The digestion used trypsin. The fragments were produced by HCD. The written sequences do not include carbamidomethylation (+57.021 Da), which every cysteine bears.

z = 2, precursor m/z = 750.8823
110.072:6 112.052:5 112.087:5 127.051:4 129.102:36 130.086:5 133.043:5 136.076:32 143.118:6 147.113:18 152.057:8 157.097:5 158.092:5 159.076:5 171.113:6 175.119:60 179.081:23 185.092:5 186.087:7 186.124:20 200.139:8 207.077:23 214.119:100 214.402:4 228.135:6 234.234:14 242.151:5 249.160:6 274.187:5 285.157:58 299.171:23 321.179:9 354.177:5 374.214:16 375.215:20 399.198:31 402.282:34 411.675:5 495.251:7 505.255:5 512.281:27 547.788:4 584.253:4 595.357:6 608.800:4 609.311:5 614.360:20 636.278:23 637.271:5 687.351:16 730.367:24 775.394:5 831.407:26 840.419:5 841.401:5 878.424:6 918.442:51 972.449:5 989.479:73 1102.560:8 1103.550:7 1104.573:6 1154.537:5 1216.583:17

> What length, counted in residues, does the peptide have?
Residues: 14.

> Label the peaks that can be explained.
m/z 175.119: y(1)
m/z 274.187: y(2)
m/z 402.282: y(3)
m/z 614.360: y(5)
m/z 831.407: y(7)
m/z 918.442: y(8)
m/z 989.479: y(9)
m/z 495.251: y(9)++
m/z 1102.560: y(10)
m/z 608.800: y(11)++
m/z 214.119: b(2)
m/z 285.157: b(3)
m/z 399.198: b(4)
m/z 512.281: b(5)
m/z 158.092: y(1)-NH3
m/z 972.449: y(9)-NH3
m/z 186.124: a(2)
m/z 159.076: internal-AS
m/z 186.087: internal-AN
m/z 200.139: internal-NL-CO
m/z 228.135: internal-NL
m/z 299.171: internal-LAN
m/z 112.087: imm(R-NH3)
m/z 133.043: imm(C(cam))

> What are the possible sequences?
[+43.0058]-GLANLASGCPDKVR
Match confidence: 99%
Other possibilities: none in contention

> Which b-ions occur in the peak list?
b2, b3, b4 and b5.

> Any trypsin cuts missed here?
1, namely after K12.

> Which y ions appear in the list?
y1, y2, y3, y5, y7, y8, y9, y10 and y11.

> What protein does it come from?
Maestro heat-like repeat-containing protein family member 1 (MROH1, Q8NDA8), residues 1386 to 1399.